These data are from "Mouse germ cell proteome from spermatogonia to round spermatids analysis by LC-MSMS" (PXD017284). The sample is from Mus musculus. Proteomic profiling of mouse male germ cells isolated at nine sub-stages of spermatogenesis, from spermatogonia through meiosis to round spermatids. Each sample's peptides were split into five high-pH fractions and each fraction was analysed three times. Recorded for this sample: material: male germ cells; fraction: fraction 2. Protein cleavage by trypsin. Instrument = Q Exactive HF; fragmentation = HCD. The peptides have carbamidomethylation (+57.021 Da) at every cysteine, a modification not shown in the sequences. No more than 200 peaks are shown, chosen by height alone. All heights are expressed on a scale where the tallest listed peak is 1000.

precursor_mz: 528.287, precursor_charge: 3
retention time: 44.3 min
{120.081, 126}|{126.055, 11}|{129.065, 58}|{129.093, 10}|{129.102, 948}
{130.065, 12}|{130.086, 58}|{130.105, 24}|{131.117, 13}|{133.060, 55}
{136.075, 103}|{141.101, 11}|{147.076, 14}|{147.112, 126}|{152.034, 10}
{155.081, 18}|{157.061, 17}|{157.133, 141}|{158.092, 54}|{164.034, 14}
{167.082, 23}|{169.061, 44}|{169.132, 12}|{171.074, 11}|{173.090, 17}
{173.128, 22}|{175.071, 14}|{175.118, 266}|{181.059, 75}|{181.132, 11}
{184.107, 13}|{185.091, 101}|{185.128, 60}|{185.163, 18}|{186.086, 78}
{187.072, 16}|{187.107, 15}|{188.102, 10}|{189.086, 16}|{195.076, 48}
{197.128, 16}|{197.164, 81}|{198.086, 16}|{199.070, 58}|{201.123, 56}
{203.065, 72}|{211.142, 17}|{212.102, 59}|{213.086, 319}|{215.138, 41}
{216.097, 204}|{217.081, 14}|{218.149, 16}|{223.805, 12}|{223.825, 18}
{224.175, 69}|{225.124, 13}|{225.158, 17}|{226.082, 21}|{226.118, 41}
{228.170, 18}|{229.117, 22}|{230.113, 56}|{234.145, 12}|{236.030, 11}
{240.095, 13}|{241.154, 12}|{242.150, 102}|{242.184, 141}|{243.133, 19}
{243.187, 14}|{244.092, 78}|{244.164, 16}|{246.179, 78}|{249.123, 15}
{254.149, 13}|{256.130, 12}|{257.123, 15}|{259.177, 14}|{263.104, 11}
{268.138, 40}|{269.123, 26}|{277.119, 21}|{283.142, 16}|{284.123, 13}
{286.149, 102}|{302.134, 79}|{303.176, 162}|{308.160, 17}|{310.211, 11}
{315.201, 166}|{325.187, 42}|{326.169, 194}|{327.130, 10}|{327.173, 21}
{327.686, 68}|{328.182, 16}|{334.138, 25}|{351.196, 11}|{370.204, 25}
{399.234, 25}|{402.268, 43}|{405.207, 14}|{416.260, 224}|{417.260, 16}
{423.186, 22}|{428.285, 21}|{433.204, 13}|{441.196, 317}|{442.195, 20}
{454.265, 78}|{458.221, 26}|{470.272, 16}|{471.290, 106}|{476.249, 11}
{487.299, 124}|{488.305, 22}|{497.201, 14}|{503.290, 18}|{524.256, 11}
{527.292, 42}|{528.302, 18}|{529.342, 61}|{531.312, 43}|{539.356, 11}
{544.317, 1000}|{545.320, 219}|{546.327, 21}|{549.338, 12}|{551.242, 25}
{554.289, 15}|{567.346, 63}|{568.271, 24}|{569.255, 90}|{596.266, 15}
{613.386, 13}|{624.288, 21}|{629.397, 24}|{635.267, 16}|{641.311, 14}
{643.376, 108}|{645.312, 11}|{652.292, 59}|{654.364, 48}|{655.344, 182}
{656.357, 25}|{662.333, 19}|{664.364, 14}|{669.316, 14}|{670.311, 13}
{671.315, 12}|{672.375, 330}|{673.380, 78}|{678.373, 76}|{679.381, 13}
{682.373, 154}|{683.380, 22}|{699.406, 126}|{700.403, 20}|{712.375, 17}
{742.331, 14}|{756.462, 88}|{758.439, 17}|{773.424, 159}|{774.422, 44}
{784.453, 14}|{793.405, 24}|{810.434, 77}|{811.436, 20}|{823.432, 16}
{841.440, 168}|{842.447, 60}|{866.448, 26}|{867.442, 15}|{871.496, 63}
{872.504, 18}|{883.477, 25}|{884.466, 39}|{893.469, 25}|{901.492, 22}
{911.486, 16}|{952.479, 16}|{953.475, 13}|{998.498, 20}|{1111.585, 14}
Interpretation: KLPDLDQTQGALQR
Certainty: 0.99
Mods: none
Explained intensity: 44%
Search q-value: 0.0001
Taxon: Mus musculus
Neutral mass: 1581.839 Da
Peak identities: y(1)-NH3 at 158.092, y(1) at 175.118, b(2)-H2O at 224.175, b(2)-NH3 at 225.158, internal-GAL at 242.150, b(2) at 242.184, b(2) 13C at 243.187, internal-QGA at 257.123, y(2)-NH3 at 286.149, y(2) at 303.176, internal-LPD at 326.169, internal-LPD 13C at 327.173, y(6)-NH3^2 at 328.182, internal-QGAL at 370.204, y(3)-NH3 at 399.234, y(3) at 416.260, y(3) 13C at 417.260, internal-PDLD at 441.196, internal-PDLD 13C at 442.195, b(4) at 454.265, internal-LDQT at 458.221, y(4)-NH3 at 470.272, y(4) at 487.299, y(4) 13C at 488.305, a(5) at 539.356, y(5) at 544.317, y(5) 13C at 545.320, y(5) 13C2 at 546.327, b(5)-H2O at 549.338, b(5) at 567.346, internal-PDLDQ at 569.255, y(6)-NH3 at 655.344, y(12)-H2O^2 at 662.333, b(6)-H2O at 664.364, y(6) at 672.375, y(6) 13C at 673.380, b(6) at 682.373, b(6) 13C at 683.380, y(7) at 773.424, y(7) 13C at 774.422, b(7)-NH3 at 793.405, b(7) at 810.434, b(7) 13C at 811.436, y(8)-H2O at 883.477, y(8)-NH3 at 884.466, b(8)-H2O at 893.469, y(8) at 901.492, b(8) at 911.486, y(9)-H2O at 998.498, y(10)-H2O at 1111.585